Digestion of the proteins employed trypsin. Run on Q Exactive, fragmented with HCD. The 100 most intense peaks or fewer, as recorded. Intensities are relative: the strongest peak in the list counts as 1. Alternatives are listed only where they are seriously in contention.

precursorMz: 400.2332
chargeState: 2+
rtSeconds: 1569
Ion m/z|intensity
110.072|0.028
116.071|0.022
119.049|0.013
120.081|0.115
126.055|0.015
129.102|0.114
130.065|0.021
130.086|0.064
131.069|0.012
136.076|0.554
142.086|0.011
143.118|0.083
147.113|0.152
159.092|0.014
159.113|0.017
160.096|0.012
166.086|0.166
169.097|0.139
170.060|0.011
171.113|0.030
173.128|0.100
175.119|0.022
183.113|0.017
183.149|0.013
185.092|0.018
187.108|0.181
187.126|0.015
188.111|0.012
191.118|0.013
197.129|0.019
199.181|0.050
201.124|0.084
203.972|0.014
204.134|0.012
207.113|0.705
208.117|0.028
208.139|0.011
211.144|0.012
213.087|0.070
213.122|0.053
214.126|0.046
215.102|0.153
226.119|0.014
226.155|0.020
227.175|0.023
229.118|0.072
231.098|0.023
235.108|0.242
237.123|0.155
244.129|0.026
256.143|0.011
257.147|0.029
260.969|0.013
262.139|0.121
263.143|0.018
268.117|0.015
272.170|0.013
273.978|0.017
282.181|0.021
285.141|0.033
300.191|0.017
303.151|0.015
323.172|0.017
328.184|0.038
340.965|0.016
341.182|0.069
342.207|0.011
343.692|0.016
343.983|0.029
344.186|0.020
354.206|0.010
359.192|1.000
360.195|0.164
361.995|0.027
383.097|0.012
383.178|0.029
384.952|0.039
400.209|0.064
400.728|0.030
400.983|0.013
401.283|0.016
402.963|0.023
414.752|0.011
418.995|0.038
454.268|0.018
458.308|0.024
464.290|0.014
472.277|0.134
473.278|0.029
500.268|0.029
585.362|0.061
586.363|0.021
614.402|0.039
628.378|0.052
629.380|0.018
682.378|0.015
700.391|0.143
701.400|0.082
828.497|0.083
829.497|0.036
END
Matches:
1. VDIIPDK	high
Mass error: +3.9 ppm
Explained intensity: 40%
Backbone bonds with an ion: 6 of 6
Precursor neutral mass: 798.452 Da
Order not fixed by the main ion series: none
Fragment assignments:
ion	m/z
y1 +K	147.11
y2 +D	262.14
y3 +P	359.19
y4 +I	472.28
y5 +I	585.36
y6 +D	700.39
b2 +VD	215.10
b3 +I	328.18
y1-H2O	129.10
y1-NH3	130.09
y2-H2O	244.13
y3-H2O	341.18
y4-H2O	454.27
y6-H2O	682.38
a2	187.11
a3	300.19
a2+i	188.11
y2+i	263.14
y3+i	360.20
y4+i	473.28
y5+i	586.36
y6+i	701.40